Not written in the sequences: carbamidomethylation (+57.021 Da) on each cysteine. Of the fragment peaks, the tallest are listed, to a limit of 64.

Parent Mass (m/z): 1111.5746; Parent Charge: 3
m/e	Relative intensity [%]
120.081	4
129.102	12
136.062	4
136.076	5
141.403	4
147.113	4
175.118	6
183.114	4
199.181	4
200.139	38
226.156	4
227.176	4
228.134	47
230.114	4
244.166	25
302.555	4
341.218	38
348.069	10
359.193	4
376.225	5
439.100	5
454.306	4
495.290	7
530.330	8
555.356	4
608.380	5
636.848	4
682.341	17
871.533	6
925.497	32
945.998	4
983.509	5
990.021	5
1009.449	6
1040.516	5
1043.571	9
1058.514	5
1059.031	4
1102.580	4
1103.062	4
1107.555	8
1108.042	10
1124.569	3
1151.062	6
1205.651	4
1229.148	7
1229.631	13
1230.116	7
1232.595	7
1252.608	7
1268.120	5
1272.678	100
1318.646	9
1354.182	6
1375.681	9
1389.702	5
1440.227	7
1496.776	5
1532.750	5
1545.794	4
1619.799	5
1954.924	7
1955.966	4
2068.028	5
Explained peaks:
147.113 → y1 +K
244.166 → y2 +P
359.193 → y3 +D
925.497 → y8
1040.516 → y9 +D
1252.608 → y11 +PD
945.998 → y16^2
1229.148 → y22^2
1354.182 → y24^2 +YS
1389.702 → y25^2 +A
1440.227 → y26^2 +T
1496.776 → y27^2 +I
228.134 → b2 +NI
341.218 → b3 +I
454.306 → b4 +I
555.356 → b5 +T
129.102 → y1-18
226.156 → y2-18
682.341 → y12-17^2
1619.799 → y14-18
608.380 → b6-18
200.139 → a2
199.181 → II-28 internal
227.176 → II internal
136.076 → imm(Y)
Sequence: NIIITAYSPLGSPDRPWAKPDDPQLLDDPK [fairly high]
Mods: none; Formula: C151H234N38O47; Calculated mass: 3331.7089 Da; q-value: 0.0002; Protein match: NADP-dependent oxidoreductase domain-containing protein (GEV33_014433, A0A8J6L751); Protein positions: 204-233; Species: Tenebrio molitor; Observed mass: 3331.702 Da; Order taken from the database: N1-I2, Y7-S8, P9-D14, R15-K19, P20-D21, P23-D27

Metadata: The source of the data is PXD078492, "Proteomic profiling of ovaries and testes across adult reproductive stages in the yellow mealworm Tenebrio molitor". The analysed material came from Tenebrio molitor. Sample conditions: material: ovary; time: 1 days post-eclosion. Proteins were proteolysed with trypsin. Spectra were recorded on Q Exactive HF using HCD fragmentation.